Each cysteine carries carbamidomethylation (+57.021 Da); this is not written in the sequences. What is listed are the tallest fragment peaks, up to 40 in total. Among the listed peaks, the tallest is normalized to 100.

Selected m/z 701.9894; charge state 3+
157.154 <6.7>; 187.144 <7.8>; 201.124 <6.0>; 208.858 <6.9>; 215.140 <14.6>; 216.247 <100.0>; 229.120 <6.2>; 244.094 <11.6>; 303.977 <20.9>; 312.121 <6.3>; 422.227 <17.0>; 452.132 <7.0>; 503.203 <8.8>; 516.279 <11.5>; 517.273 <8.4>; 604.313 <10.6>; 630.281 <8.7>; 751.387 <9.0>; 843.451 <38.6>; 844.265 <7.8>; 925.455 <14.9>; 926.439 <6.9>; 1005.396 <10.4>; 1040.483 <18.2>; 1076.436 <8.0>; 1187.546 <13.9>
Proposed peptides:
  VETM[+15.9949]HDFEAANPDELELK (prob. 0.60)
  something else (prob. 0.40)
Neutral mass: 2102.946 Da
Assignments: [(201.124, "a2"), (229.120, "b2"), (422.227, "y7(2+)"), (503.203, "b8(2+)"), (843.451, "y7"), (1005.396, "b8"), (1076.436, "b9")]

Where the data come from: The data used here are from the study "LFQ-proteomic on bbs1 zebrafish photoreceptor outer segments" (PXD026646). Taxonomy: Danio rerio. Conditions of this sample: material: photoreceptor outer segments (retina); genotype: wild type sibling; time: adult, 5 months; extract: sucrose gradient enriched outer segments. Digestion was done with trypsin. Fragmentation: HCD; instrument: Q Exactive HF.